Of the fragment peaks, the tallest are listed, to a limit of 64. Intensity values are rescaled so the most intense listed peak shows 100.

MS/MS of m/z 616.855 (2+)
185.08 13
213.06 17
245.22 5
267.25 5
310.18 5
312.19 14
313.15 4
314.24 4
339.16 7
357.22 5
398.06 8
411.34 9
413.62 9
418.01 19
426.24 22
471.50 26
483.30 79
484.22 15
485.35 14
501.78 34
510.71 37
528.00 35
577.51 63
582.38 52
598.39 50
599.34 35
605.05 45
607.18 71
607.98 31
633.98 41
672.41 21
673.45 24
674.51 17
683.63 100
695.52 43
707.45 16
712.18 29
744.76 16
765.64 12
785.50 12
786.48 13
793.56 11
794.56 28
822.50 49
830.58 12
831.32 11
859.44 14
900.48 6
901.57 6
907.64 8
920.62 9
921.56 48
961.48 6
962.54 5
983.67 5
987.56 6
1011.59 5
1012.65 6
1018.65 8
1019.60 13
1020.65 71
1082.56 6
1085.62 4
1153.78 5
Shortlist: {"LVVVDENDVVK[+4.0251]": "very high"}
PTMs: a SILAC label on K11
Theoretical neutral mass: 1231.6962 Da
Bonds covered: 6 of 10
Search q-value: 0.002
Species: Homo sapiens
Neutral mass: 1231.695 Da
Order taken from the database: L1-V2, E6-V9
Identified fragments:
ion	m/z
a2	185.08
b2	213.06
b3	312.19
b4	411.34
y9++	510.71
y6	707.45
y7	822.50
y8	921.56
b9	983.67
y9	1020.65
b10	1082.56

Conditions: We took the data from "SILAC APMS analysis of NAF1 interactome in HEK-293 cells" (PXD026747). The biological material was derived from Homo sapiens. Sample conditions: strain: Flp-In T-REx 293; material: cells; time: 3 h induction. The protease here was trypsin. Data were collected on LTQ Orbitrap Elite. Fragments were measured at unit resolution, so match them within 0.5 m/z.